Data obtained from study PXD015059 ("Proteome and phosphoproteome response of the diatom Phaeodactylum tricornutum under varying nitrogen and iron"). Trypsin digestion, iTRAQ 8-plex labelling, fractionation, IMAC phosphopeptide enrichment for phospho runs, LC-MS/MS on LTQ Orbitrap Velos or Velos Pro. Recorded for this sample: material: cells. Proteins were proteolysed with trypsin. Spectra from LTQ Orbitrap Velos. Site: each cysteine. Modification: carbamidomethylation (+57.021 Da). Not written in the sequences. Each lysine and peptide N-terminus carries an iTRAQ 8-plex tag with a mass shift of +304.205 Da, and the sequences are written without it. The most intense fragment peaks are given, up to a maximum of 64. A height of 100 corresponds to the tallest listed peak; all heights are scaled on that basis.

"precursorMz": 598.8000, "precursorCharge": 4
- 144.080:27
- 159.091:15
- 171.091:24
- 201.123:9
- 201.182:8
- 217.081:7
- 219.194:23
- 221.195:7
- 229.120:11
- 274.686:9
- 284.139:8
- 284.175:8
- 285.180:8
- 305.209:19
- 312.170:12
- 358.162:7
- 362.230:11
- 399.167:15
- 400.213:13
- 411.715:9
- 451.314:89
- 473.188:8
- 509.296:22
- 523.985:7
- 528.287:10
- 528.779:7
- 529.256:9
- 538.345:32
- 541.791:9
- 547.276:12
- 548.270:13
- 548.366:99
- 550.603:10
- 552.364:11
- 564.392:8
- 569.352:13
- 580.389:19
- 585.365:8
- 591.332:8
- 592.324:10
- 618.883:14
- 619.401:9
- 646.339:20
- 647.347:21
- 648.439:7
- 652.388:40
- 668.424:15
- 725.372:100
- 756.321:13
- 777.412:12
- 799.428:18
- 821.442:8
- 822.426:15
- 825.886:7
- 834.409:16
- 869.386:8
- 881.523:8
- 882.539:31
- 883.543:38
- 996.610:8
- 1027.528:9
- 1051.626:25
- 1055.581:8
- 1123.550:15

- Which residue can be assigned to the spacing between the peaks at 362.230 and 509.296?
  The distance between the peaks is 147.066, which fits the residue mass of phenylalanine (F), 147.068.

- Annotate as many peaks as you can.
  451.314  y1
538.345  y2
652.388  y3
799.428  y4
400.213  y4(2+)
1027.528  y6
834.409  y11(2+)
362.230  b1
509.296  b2
725.372  b4
822.426  b5
825.886  y11-NH3(2+)
159.091  imm(W)
305.209  cleaved tag

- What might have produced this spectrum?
  GFTDPWDLEDLM[+15.9949]NSK
Match probability: 99%

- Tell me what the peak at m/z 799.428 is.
  The peak at m/z 799.428 comes from y4, that is, the last 4 residues (MNSK), charge 1+.